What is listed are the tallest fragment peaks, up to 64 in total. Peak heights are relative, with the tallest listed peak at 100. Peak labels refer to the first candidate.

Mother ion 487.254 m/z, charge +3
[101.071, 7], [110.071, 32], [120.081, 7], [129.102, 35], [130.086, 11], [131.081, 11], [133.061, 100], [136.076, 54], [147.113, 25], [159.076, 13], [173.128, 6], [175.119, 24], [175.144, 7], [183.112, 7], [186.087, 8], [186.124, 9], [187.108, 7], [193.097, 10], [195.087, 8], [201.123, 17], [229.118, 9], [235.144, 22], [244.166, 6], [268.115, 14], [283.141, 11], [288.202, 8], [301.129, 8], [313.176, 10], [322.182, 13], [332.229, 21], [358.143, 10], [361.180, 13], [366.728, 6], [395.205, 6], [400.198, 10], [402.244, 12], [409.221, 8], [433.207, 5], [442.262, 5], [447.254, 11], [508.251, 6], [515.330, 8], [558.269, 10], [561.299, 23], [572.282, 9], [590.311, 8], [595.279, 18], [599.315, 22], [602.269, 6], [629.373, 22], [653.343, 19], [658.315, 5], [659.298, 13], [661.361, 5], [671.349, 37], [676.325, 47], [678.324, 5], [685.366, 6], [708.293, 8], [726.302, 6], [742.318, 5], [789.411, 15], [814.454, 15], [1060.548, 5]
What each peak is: 147.113 = y1 +K, 332.229 = y3 +GK, 447.254 = y4 +D, 561.299 = y5 +N, 676.325 = y6 +D, 789.411 = y7 +L, 395.205 = y7++, 1060.548 = y10 +GTL, 599.315 = y11++ +H, 400.198 = b3 +VYH, 558.269 = b5 +GT, 671.349 = b6 +L, 129.102 = y1-H2O, 130.086 = y1-NH3, 658.315 = y6-H2O, 659.298 = y6-NH3, 590.311 = y11-H2O++, 653.343 = b6-H2O, 235.144 = a2, 131.081 = int GT-CO, 159.076 = int GT, 186.124 = int GK, 195.087 = int HG, 201.123 = int LD-CO, 229.118 = int LD, 301.129 = int YH, 409.221 = int HGTL, 110.071 = imm. H, 136.076 = imm. Y
Peptide call: VYHGTLLDNDGKK (high)
Molecular formula: C64H102N18O21
Protein match: Hepatocyte growth factor receptor (MET, P08581)
Location: 1092-1104
Stretches of unproven order: V1-Y2, G4-T5, G11-K12

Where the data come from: Species sampled: Homo sapiens. Fragmented by HCD.